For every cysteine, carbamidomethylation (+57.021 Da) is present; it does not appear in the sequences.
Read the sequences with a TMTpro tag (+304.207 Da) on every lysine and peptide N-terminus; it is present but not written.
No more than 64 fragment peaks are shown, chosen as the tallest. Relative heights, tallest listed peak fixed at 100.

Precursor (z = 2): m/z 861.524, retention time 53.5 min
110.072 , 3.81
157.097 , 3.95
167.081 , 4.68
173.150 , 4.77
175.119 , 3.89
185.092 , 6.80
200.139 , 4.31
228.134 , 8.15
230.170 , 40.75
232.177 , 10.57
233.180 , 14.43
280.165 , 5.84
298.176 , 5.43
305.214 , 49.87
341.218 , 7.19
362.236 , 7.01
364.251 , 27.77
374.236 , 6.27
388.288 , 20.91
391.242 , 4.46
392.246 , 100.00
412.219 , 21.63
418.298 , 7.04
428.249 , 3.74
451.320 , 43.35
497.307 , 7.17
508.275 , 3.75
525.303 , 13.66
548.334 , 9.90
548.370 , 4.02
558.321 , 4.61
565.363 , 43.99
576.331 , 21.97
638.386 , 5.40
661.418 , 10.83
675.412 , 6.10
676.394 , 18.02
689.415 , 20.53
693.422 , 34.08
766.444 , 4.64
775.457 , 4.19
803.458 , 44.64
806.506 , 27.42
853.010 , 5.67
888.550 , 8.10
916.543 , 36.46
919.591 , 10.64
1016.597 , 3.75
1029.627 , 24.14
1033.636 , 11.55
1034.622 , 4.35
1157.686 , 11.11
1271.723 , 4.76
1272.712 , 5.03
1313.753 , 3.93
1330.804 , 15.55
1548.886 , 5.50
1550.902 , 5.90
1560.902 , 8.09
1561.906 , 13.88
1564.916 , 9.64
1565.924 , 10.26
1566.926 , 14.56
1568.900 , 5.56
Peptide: SPSLNLLQNK
Estimated probability: 0.99
Theoretical neutral mass: 1721.0333 Da
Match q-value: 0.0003
Order not fixed by the main ion series: P2-S3
Labelled peaks:
| m/z | ion |
|---|---|
| 451.320 | y1 |
| 565.363 | y2 |
| 693.422 | y3 |
| 806.506 | y4 |
| 919.591 | y5 |
| 1033.636 | y6 |
| 1330.804 | y9 |
| 392.246 | b1 |
| 576.331 | b3 |
| 689.415 | b4 |
| 803.458 | b5 |
| 916.543 | b6 |
| 1029.627 | b7 |
| 1157.686 | b8 |
| 1271.723 | b9 |
| 675.412 | y3-H2O |
| 676.394 | y3-NH3 |
| 558.321 | b3-H2O |
| 364.251 | a1 |
| 548.334 | a3 |
| 661.418 | a4 |
| 888.550 | a6 |
| 853.010 | parent-NH3²⁺ |
| 157.097 | PS-CO internal |
| 167.081 | PS-H2O internal |
| 185.092 | PS internal |
| 200.139 | LN-CO internal |
| 228.134 | LN internal |
| 280.165 | PSL-H2O internal |
| 298.176 | PSL internal |
| 341.218 | LNL internal |
| 412.219 | PSLN internal |
| 428.249 | SLNL internal |
| 525.303 | PSLNL internal |
| 638.386 | PSLNLL internal |
| 305.214 | tag ion |

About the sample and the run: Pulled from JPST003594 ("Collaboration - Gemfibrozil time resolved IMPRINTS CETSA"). The material is from Homo sapiens. Cleavage enzyme: trypsin. The instrument was Q Exactive, and the fragmentation method was HCD.